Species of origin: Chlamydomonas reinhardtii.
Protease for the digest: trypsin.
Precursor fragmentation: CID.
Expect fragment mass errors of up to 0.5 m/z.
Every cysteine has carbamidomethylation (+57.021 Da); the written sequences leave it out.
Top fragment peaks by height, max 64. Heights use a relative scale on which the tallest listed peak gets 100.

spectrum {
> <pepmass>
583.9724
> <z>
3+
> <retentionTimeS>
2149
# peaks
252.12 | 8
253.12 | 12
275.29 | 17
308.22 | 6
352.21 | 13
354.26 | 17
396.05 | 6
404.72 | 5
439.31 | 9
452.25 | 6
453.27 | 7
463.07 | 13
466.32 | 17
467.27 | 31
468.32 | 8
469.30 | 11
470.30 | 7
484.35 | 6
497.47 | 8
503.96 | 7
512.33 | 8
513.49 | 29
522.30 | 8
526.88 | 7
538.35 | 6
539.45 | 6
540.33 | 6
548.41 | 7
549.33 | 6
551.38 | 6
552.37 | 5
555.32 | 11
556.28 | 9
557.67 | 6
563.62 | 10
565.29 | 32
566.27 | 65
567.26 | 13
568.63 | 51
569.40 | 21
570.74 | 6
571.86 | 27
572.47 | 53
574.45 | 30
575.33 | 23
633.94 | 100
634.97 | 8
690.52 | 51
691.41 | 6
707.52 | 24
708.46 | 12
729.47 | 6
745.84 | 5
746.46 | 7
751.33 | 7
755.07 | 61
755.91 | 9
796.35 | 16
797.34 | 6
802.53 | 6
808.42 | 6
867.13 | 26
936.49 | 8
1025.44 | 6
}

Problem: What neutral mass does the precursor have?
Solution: 1748.895 Da. Working: subtract the proton mass 1.00728 from the m/z, then multiply by 3.

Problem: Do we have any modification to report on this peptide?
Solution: No modifications to list.

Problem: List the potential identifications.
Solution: QLELLQTQYDQDKK
P(correct): 0.99

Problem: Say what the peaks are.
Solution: 275.29 y2+; 354.26 b3-NH3+; 463.07 y7++; 466.32 b4-H2O+; 467.27 b4-NH3+; 468.32 b4-NH3+ iso1; 484.35 b4+; 513.49 y8++; 633.94 y10++; 690.52 y11++; 707.52 b6-H2O+; 708.46 b6-H2O+ iso1; 755.07 y12++; 796.35 y6+; 797.34 y6+ iso1; 808.42 b7-H2O+; 936.49 b8-H2O+; 1025.44 y8+

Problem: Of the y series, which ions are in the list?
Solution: y2, y6, y7, y8, y10, y11 and y12.